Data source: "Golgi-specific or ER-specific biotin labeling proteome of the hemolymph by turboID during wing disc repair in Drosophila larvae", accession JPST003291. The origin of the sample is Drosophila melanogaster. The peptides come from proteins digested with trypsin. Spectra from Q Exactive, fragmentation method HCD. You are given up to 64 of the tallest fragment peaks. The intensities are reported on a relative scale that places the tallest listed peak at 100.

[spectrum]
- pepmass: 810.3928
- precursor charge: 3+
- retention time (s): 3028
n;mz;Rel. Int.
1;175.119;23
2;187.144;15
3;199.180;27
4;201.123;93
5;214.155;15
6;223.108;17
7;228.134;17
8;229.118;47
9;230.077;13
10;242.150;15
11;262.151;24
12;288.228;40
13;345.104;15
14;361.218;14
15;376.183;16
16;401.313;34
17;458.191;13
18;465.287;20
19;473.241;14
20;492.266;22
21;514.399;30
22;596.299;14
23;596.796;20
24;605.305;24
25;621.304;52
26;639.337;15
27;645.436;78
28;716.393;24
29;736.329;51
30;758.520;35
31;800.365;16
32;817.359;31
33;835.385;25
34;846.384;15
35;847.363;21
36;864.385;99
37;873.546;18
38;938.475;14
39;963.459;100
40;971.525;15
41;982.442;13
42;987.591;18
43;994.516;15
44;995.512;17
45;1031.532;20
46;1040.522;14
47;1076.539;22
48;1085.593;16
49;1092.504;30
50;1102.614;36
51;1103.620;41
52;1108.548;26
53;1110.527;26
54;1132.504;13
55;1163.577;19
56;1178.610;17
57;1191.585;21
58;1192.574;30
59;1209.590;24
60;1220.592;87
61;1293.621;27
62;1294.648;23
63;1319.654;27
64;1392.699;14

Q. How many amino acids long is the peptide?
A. The peptide is 21 residues long.

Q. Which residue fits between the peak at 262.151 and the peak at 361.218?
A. The observed gap, 99.067, agrees with the residue mass of valine (V), 99.068.

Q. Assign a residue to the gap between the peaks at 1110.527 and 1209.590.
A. A residue mass of 99.068, that of valine (V), matches the observed gap of 99.063.

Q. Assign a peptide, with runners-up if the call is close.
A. QLFTEDTFQVGSLVQDEMVSR
Conf.: 99%
Also possible: none

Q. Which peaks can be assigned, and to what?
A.
175.119  y1
262.151  y2
361.218  y3
492.266  y4
621.304  y5
736.329  y6
864.385  y7
963.459  y8
1076.539  y9
1163.577  y10
1220.592  y11
1319.654  y12
242.150  b2
835.385  b7
982.442  b8
1110.527  b9
1209.590  b10
846.384  y7-H2O
847.363  y7-NH3
473.241  b4-NH3
1092.504  b9-H2O
1191.585  b10-H2O
214.155  a2
201.123  int(SL)
228.134  int(QV)